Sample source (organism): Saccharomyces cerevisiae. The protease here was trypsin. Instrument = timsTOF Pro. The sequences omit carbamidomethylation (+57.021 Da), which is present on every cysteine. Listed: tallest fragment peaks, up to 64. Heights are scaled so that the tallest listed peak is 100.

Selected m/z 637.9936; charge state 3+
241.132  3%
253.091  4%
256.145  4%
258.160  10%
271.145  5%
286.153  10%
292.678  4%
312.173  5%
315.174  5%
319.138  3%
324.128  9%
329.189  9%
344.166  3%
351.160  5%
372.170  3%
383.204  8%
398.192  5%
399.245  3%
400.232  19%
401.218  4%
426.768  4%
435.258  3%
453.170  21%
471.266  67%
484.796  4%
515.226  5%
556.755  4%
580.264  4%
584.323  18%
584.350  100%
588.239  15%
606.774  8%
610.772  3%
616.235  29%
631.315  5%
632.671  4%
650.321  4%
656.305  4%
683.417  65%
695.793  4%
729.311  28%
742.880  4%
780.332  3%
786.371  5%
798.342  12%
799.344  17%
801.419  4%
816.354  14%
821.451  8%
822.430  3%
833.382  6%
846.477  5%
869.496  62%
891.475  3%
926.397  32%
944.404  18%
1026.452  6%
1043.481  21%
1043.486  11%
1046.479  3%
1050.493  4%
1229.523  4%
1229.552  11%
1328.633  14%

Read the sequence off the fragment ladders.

The precursor is at m/z 637.9936, its charge is 3+, and its neutral mass is 1910.959 Da.

y-ion ladder, read starting at the C-terminus, from H2O plus a proton (19.018):
y 329.189: +310.171 = an unread stretch
y 400.232: +71.043 = A
y 471.266: +71.034 = A
y 584.350: +113.084 = L/I
y 683.417: +99.067 = V
y 869.496: +186.079 = W
Gap between the last y ion and the whole peptide (MH+): 1042.47 = an unread stretch

b series, reading in from the N-terminus, initial value a proton (1.007):
b2 253.091: +252.084 = possibly D + H (order not shown)
b3 324.128: +71.037 = A
b4 453.170: +129.042 = E
b5 616.235: +163.065 = Y
b6 729.311: +113.076 = L/I
b7 816.354: +87.043 = S
b8 944.404: +128.050 = Q
b9 1043.481: +99.077 = V
b10 1229.552: +186.071 = W
b11 1328.633: +99.081 = V

What the steps support is [gap 252.084]AEYLSQVWVLAA[gap 310.171]; they leave the rest open. Leu and Ile weigh the same, so both are written L.

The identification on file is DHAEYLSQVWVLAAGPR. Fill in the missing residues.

DH accounts for the 252.084 gap (calc. 252.086).
GPR accounts for the 310.171 gap (calc. 310.175).
Its calculated mass is 1910.964 Da, and the precursor gives 1910.959.

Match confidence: confident, 99%
Annotated peaks: y3 (329.189), y4 (400.232), y5 (471.266), y6 (584.350), y6^2 (292.678), y7 (683.417), y8 (869.496), y8^2 (435.258), y9^2 (484.796), b2 (253.091), b3 (324.128), b4 (453.170), b5 (616.235), b6 (729.311), b7 (816.354), b8 (944.404), b9 (1043.481), b10 (1229.552), b11 (1328.633), y3-17 (312.173), y4-17 (383.204), y15-18^2 (821.451), b7-18 (798.342), b8-18 (926.397), b9-17 (1026.452), b10-17^2 (606.774), b11-17^2 (656.305), a5 (588.239), int VW-28 (258.160), int VW (286.153)